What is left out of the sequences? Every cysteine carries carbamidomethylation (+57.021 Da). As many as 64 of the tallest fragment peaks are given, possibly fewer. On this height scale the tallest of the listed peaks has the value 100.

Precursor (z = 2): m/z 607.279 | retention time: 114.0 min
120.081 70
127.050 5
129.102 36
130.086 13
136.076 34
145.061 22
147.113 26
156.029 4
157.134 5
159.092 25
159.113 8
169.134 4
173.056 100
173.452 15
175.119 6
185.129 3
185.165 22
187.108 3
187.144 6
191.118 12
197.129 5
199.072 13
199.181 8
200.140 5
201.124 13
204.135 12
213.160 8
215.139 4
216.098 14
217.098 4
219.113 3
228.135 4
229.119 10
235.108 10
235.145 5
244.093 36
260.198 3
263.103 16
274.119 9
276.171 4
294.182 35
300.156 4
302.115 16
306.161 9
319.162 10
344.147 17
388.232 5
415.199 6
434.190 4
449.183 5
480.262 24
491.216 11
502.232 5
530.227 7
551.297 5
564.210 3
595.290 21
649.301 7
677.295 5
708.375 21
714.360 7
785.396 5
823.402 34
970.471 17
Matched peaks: 147.113 [y1+ +K], 294.182 [y2+ +F], 480.262 [y3+ +W], 595.290 [y4+ +D], 708.375 [y5+ +I], 823.402 [y6+ +D], 970.471 [y7+ +F], 173.056 [b2+ +DG], 244.093 [b3+ +A], 129.102 [y1-H2O+], 130.086 [y1-NH3+], 276.171 [y2-H2O+], 145.061 [a2+], 216.098 [a3+], 191.118 [int(AF-CO)], 201.124 [int(DI-CO)], 219.113 [int(AF)], 229.119 [int(DI)], 235.108 [int(FD-CO)], 263.103 [int(FD)], 274.119 [int(DW-CO)], 302.115 [int(DW)], 344.147 [int(DID)], 415.199 [int(IDW)], 449.183 [int(DWF)], 491.216 [int(FDID)], 530.227 [int(DIDW)], 120.081 [F immonium], 159.092 [W immonium]
Call: DGAFDIDWFK
ID confidence: very high, 99%
PTMs: none; Formula: C58H76N12O17; Share of listed intensity explained: 71%; Backbone bonds with an ion: 8 of 9; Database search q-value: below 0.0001; Taxon: Fusobacterium nucleatum; Order taken from the database: D1-G2

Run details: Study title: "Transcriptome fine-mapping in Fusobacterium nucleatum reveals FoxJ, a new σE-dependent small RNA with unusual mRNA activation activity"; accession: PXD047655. The sample comes from Fusobacterium nucleatum subsp. nucleatum ATCC 23726. Sample details: strain: ATCC 23726; material: cells; genome: NZ_CP028109.1. Proteins were subjected to digestion with trypsin. Peptides were fragmented with HCD and the spectra were recorded on Orbitrap Fusion.